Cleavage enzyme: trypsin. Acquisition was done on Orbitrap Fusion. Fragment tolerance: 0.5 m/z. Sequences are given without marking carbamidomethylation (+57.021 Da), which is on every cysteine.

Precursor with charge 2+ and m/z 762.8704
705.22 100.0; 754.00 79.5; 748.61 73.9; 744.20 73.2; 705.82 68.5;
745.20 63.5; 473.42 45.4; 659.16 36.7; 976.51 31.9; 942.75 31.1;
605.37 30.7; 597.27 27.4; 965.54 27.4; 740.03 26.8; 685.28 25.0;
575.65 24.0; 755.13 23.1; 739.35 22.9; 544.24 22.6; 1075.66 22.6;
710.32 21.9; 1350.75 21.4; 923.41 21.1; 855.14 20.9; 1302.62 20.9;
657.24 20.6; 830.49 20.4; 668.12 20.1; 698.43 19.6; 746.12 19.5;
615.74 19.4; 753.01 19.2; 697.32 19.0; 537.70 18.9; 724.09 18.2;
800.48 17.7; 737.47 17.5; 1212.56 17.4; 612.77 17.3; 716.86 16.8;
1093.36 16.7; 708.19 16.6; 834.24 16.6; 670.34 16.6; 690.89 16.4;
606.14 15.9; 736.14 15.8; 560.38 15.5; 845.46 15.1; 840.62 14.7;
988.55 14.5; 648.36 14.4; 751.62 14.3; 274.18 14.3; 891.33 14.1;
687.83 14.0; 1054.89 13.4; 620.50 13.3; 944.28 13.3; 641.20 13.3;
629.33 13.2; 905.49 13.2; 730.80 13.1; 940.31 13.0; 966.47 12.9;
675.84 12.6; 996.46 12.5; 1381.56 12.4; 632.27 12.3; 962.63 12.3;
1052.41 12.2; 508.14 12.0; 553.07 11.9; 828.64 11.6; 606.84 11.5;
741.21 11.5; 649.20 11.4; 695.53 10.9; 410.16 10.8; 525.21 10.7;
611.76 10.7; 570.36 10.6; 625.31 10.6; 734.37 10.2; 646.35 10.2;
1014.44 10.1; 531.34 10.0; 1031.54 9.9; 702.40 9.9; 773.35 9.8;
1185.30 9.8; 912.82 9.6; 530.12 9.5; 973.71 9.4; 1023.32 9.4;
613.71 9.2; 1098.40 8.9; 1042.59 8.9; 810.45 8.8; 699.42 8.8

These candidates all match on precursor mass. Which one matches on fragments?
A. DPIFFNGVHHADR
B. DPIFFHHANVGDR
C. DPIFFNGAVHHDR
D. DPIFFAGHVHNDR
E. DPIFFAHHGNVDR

Choice E (DPIFFAHHGNVDR). b and y ions with a match: 9 for A, 10 for B, 10 for C, 11 for D and 14 for E.

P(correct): 99%
Peak assignments: 473.42 b4, 560.38 y5, 620.50 b5, 697.32 y6, 705.22 y12^2+, 754.00 parent-H2O^2+, 810.45 b7-H2O, 828.64 b7, 905.49 y8, 965.54 b8, 966.47 b8 iso1, 1052.41 y9, 1350.75 b12